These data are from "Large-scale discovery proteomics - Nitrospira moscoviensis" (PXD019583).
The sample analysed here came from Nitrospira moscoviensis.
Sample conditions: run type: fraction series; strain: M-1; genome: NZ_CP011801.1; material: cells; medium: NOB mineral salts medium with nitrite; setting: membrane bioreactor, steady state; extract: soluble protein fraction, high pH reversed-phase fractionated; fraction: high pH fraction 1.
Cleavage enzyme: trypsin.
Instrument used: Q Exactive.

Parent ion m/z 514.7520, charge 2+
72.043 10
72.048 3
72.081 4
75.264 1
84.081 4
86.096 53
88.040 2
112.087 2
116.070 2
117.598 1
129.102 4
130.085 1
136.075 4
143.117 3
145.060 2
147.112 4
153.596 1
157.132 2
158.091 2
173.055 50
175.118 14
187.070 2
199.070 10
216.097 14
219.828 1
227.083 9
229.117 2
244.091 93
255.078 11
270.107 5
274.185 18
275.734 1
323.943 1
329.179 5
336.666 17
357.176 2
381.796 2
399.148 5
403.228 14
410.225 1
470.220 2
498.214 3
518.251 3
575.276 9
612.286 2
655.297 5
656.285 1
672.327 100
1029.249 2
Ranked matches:
#1 DGAIPGDEVR: secure, 99%
Molecular formula: C42H69N13O17
Precursor mass error: -3.9 ppm
Matched intensity: 83%
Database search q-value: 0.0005
Organism: Nitrospira moscoviensis
Assignments:
72.081: immonium V
86.096: immonium L/I
88.040: a1
112.087: immonium R-NH3
145.060: a2
158.091: y1-NH3
173.055: b2
175.118: y1
216.097: a3
229.117: internal EV
244.091: b3
270.107: internal PGD
274.185: y2
329.179: a4
336.666: y6^2
357.176: b4
399.148: internal PGDE
403.228: y3
498.214: internal PGDEV
518.251: y4
575.276: y5
655.297: y6-NH3
672.327: y6